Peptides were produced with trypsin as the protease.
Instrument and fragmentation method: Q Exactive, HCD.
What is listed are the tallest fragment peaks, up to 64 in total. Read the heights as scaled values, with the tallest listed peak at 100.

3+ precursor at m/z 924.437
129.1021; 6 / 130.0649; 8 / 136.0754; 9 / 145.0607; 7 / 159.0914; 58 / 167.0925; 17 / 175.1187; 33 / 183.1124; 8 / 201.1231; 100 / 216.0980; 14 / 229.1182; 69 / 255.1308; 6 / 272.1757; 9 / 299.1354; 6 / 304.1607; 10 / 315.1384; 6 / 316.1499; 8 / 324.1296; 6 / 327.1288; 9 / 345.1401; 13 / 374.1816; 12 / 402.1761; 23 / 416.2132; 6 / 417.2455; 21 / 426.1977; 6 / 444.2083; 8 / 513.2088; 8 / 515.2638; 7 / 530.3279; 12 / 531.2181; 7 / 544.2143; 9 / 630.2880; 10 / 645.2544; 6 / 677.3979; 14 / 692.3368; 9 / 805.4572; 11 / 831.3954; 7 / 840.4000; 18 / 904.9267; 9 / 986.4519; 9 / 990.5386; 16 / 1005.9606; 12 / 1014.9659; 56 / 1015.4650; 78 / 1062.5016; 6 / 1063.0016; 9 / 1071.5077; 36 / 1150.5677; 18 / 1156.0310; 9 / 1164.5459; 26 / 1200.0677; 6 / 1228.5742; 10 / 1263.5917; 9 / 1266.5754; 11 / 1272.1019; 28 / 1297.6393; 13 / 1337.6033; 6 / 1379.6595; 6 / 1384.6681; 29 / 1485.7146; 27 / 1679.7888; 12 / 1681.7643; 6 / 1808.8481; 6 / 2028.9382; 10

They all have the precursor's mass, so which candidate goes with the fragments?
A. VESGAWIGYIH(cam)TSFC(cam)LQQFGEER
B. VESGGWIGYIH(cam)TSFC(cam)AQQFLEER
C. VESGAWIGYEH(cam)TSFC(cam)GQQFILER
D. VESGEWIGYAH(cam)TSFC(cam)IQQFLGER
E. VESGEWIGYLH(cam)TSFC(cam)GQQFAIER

Option C. Matching b and y ions: 16 for A, 7 for B, 27 for C, 14 for D and 8 for E.

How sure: very likely, 90%
Fragment ions: 136.0754 (Imm-Y); 145.0607 (int SG); 159.0914 (Imm-W); 175.1187 (y1+); 201.1231 (a2+); 216.0980 (int SGA); 229.1182 (b2+); 304.1607 (y2+); 316.1499 (b3+); 324.1296 (int EH(cam)); 345.1401 (int ESGA); 402.1761 (int SGAW); 416.2132 (a5+); 417.2455 (y3+); 426.1977 (b5-H2O+); 444.2083 (b5+); 530.3279 (y4+); 544.2143 (int GYEH(cam)); 630.2880 (b6+); 677.3979 (y5+); 805.4572 (y6+); 831.3954 (y13-H2O++); 840.4000 (y13++); 904.9267 (y14++); 986.4519 (y15++); 990.5386 (y8+); 1005.9606 (y16-H2O++); 1014.9659 (y16++); 1015.4650 (y16++ isotope); 1062.5016 (y17-H2O++); 1063.0016 (y17-NH3++); 1071.5077 (y17++); 1150.5677 (y9+); 1156.0310 (y18-NH3++); 1164.5459 (y18++); 1200.0677 (y19++); 1228.5742 (y20++); 1272.1019 (y21++); 1297.6393 (y10+); 1384.6681 (y11+); 1485.7146 (y12+); 1679.7888 (y13+); 1808.8481 (y14+); 2028.9382 (y16+)